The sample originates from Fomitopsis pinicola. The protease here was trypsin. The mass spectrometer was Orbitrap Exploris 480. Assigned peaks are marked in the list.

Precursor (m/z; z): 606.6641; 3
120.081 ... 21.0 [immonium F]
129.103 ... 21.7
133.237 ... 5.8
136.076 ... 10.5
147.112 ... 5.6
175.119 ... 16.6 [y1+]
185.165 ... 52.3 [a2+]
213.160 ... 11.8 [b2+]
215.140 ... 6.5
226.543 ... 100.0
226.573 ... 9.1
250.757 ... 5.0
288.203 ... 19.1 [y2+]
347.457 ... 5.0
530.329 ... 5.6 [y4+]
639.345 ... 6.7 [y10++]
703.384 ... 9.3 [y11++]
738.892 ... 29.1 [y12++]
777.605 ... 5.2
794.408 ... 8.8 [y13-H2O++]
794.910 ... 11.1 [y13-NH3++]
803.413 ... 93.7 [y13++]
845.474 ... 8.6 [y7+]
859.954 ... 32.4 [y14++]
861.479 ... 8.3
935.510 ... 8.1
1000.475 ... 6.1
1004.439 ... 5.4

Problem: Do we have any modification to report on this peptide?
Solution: No modification to report.

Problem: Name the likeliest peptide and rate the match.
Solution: VLEAQRFESEVLELR - very strong, 99%

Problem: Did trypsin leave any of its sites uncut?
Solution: The number of missed sites is 1: after R6.

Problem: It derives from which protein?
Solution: GB1/RHD3-type G domain-containing protein (SEY1, S8G2Q9, Fomitopsis schrenkii), residues 236 to 250.

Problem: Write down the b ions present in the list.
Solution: b2.